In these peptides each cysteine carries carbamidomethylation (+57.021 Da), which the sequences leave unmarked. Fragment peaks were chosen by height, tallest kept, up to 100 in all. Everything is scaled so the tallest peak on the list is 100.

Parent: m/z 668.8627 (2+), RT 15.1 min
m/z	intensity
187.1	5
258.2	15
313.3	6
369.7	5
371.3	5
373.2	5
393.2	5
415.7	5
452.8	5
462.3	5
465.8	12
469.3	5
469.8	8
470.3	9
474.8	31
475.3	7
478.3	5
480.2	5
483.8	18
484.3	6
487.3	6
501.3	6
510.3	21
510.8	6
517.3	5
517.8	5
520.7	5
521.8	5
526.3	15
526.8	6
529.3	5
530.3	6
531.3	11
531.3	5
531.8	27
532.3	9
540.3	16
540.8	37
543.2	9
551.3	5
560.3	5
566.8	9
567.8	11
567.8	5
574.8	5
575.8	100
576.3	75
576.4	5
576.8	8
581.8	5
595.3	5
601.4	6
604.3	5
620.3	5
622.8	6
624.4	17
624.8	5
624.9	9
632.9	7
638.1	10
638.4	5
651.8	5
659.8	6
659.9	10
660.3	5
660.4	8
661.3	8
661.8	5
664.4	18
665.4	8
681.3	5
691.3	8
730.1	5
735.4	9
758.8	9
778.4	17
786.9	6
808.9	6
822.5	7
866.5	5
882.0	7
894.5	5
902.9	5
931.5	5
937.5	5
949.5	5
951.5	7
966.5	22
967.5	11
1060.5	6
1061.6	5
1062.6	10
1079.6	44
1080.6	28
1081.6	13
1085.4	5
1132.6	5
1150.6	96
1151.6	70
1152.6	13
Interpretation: KAVDHINSTIAPA, confident, 99%
Chemical formula: C58H97N17O19; Monoisotopic mass: 1335.7147 Da; Bond coverage: 8 of 12; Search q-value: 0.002; Organism: Homo sapiens; Specificity: one end was not made by the enzyme
Annotated peaks:
* 187.1 = y2
* 258.2 = y3
* 371.3 = y4
* 462.3 = y9^2
* 474.8 = b9-18^2
* 483.8 = b9^2
* 540.3 = b10^2
* 551.3 = b5
* 575.8 = b11^2
* 624.4 = b12^2
* 659.9 = precursor-18^2
* 664.4 = b6
* 665.4 = b6+i
* 778.4 = b7
* 949.5 = b9-17
* 966.5 = b9
* 967.5 = b9+i
* 1062.6 = b10-17
* 1079.6 = b10
* 1080.6 = b10+i
* 1132.6 = b11-18
* 1150.6 = b11
* 1151.6 = b11+i

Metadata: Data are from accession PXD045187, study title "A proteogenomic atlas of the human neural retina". Organism(s): Homo sapiens. The sample: material: neural retina; clinical group: healthy (no visual impairment). Protease for the digest: chymotrypsin. Mass spectrometer: timsTOF Pro 2. Expect fragment mass errors of up to 0.5 m/z.